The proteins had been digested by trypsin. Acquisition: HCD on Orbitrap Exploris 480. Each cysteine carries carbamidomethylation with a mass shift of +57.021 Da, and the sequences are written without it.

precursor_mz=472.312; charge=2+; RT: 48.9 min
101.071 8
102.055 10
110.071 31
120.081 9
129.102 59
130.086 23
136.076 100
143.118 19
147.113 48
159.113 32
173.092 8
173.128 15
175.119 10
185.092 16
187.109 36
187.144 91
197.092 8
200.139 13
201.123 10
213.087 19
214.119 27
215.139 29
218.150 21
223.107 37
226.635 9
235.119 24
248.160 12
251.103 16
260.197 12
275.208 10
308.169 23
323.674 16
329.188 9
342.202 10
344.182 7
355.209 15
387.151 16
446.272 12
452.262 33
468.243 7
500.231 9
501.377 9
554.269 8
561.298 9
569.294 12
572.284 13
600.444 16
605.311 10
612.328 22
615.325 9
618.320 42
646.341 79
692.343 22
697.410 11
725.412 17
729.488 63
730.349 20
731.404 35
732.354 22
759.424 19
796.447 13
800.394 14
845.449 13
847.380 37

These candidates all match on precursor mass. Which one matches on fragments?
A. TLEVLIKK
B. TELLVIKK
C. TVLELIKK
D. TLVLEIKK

Candidate A, TLEVLIKK. Matched b and y ions: 7 for A, 4 for B, 4 for C and 4 for D.

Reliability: secure, 99%
Peak assignments:
mz,ion
102.055,immonium E
129.102,y1-H2O
130.086,y1-NH3
147.113,y1
187.144,a2
215.139,b2
275.208,y2
342.202,int LEV
344.182,b3
501.377,y4
600.444,y5
729.488,y6
Probably co-isolated: GLHYTIDYPHAK, charge 3, m/z 472.24; its peaks: y2 218.150, b3 308.169, y3 355.209, y4 452.262, b5 572.284, y5 615.325, y6 730.349, b7 800.394